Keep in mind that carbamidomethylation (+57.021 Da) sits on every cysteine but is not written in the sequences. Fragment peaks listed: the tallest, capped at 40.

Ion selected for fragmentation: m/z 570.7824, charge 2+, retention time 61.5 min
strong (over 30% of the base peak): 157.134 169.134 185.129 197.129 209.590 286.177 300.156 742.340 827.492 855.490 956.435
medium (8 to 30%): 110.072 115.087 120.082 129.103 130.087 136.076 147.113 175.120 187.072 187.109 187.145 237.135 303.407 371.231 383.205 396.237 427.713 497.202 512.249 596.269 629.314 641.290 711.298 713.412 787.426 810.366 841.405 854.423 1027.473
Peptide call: LADVTEEHVQ
Conf.: secure
Mods: none
Intensity explained: 35%
Backbone bonds with an ion: 7 of 9
Taxon: Drosophila melanogaster
Observed mass: 1139.550 Da
Peak assignments: 110.072 = imm. H; 157.134 = a2; 185.129 = b2; 300.156 = b3; 383.205 = y3; 497.202 = internal-TEEH; 512.249 = y4; 629.314 = b6; 641.290 = y5; 742.340 = y6; 841.405 = y7; 956.435 = y8; 1027.473 = y9

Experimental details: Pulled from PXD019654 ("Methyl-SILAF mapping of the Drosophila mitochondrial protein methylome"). Sample from Drosophila melanogaster. Cleaved with trypsin. Peptides were fragmented with HCD.